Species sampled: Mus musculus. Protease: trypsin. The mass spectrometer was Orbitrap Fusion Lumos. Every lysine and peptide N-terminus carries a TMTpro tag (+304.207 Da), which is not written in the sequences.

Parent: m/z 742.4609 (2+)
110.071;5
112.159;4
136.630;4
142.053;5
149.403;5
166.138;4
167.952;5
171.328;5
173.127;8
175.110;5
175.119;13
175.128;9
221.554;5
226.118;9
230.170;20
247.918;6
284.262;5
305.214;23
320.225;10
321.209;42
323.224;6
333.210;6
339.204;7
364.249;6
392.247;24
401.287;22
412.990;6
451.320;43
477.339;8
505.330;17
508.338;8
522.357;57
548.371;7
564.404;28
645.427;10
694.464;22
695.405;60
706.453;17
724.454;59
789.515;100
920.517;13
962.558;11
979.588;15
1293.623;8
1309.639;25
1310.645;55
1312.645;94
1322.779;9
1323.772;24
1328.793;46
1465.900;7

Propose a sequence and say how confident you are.
SLW(kyn)PQIK
Confidence: very likely, 90%

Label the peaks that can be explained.
305.214 [cleaved tag]; 339.204 [internal-PQI]; 364.249 [a1]; 392.247 [b1]; 451.320 [y1]; 477.339 [a2]; 505.330 [b2]; 564.404 [y2]; 695.405 [b3]; 789.515 [y4]; 920.517 [b5]; 962.558 [y5-NH3]; 979.588 [y5]

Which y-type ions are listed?
y1, y2, y4 and y5.

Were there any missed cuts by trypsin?
There are none.

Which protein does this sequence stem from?
Delta-1-pyrroline-5-carboxylate dehydrogenase, mitochondrial (Aldh4a1, Q8CHT0), residues 358 to 364.